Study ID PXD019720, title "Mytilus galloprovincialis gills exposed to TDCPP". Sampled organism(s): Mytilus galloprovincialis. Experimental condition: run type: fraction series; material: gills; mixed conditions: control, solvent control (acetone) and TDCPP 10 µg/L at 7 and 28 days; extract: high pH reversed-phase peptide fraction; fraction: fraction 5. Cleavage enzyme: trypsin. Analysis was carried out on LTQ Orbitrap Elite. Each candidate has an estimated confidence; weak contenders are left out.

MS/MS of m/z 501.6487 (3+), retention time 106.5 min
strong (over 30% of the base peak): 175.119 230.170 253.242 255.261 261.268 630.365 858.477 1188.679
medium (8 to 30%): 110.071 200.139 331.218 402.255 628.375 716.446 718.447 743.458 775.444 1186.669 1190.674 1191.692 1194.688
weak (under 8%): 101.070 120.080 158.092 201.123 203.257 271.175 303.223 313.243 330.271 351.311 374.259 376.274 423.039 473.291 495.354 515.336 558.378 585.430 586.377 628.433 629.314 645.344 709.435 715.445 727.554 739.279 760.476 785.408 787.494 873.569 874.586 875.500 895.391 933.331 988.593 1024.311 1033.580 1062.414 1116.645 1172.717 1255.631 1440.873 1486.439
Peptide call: [+229.1629]-TALDIDK[+229.1629]LR
Chance of being right: 99%
Mods: a TMT 6/10/11-plex tag on the N-terminus and a TMT 6/10/11-plex tag on K7 | Molecular formula: C61[13C]8H121N15[15N]2O19 | Matched intensity: 36% | Bond coverage: 7 of 8 | Measured neutral mass: 1501.924 Da
Peak identities: 175.119 -> y1, 760.476 -> y4, 873.569 -> y5, 988.593 -> y6, 1172.717 -> y8, 331.218 -> b1, 402.255 -> b2, 515.336 -> b3, 630.365 -> b4, 743.458 -> b5, 858.477 -> b6, 158.092 -> y1-NH3, 271.175 -> y2-NH3, 628.433 -> y3-NH3, 303.223 -> a1, 374.259 -> a2, 586.377 -> int(IDK[+229.1629]), 230.170 -> cleaved tag